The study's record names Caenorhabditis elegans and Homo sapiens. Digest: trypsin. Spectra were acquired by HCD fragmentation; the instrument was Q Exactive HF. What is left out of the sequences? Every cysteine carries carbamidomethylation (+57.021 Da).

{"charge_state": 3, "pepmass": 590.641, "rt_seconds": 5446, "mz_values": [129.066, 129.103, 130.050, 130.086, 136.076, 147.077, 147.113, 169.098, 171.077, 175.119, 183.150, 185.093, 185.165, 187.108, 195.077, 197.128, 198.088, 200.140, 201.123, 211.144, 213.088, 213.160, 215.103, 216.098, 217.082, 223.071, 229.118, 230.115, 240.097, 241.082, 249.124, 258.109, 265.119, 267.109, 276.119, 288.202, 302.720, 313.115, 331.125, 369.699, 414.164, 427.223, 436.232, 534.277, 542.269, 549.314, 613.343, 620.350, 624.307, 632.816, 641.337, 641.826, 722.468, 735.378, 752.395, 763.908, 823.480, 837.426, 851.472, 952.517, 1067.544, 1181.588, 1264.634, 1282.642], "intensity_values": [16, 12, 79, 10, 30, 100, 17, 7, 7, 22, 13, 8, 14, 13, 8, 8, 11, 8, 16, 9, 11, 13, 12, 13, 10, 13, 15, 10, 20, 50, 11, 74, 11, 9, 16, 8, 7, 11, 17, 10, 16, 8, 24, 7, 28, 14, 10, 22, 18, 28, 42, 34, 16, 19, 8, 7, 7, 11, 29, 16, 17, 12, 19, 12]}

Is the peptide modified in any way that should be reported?
No, none.

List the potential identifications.
VDGNRVPITDNTIVEQ
Chance of being right: 0.99

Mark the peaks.
147.077	y1 +Q
276.119	y2 +E
215.103	b2 +VD
542.269	b5 +GNR
641.337	b6 +V
369.699	b7^2+ +P
851.472	b8 +I
952.517	b9 +T
1067.544	b10 +D
534.277	b10^2+
1181.588	b11 +N
1282.642	b12 +T
641.826	b12^2+
129.066	y1-18
130.050	y1-17
258.109	y2-18
624.307	b6-17
1264.634	b12-18
632.816	b12-18^2+
187.108	a2
613.343	a6
823.480	a8
183.150	int PI-28
185.165	int IV-28
197.128	int VP
198.088	int NT-18
201.123	int VE-28
211.144	int PI
213.160	int IV
216.098	int NT
217.082	int TD
229.118	int VE
313.115	int TDN-18
331.125	int TDN

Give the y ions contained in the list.
y1 and y2.

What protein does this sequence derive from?
Large ribosomal subunit protein uL30 (rpl-7, O01802, Caenorhabditis elegans), residues 158 to 173.

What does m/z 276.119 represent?
The peak at m/z 276.119 comes from y2, that is, the last 2 residues (EQ), charge 1+.

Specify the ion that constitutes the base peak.
At m/z 147.077: y1, corresponding to the last residue (Q), charge 1+.